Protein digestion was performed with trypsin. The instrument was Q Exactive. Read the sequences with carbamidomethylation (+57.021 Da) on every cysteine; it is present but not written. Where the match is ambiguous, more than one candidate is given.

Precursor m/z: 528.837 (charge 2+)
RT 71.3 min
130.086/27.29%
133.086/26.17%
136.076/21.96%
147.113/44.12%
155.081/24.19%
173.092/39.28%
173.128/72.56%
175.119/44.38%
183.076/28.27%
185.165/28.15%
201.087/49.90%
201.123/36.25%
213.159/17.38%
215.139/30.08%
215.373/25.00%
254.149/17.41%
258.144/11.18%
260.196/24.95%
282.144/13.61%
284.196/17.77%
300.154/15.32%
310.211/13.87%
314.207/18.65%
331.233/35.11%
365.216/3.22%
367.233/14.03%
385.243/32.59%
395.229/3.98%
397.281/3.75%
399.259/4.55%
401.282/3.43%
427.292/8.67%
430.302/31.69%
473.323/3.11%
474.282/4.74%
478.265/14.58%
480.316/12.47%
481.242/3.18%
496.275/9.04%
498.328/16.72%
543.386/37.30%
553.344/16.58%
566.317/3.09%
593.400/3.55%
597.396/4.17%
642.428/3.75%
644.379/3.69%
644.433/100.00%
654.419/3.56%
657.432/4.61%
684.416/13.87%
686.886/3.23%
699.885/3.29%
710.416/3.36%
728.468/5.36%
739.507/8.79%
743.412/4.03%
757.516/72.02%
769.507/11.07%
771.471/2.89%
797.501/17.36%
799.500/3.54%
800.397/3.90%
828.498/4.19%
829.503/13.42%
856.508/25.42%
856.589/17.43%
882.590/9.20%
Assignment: EAVLTLVAIK
How sure: firm, 99%
Explained intensity: 57%
Backbone bonds with an ion: 8 of 9
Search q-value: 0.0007
Peaks accounted for:
y1-NH3: 130.086
y1: 147.113
a2: 173.092
b2-H2O: 183.076
internal-VL-CO: 185.165
b2: 201.087
internal-VL: 213.159
internal-LT: 215.139
y2: 260.196
b3-H2O: 282.144
internal-AVL: 284.196
b3: 300.154
y3-NH3: 314.207
y3: 331.233
internal-AVLT: 385.243
b4-H2O: 395.229
internal-LVAI: 397.281
internal-VLTL: 427.292
y4: 430.302
b5-H2O: 496.275
y5: 543.386
y6: 644.433
y7-H2O: 739.507
y7: 757.516
y8: 856.589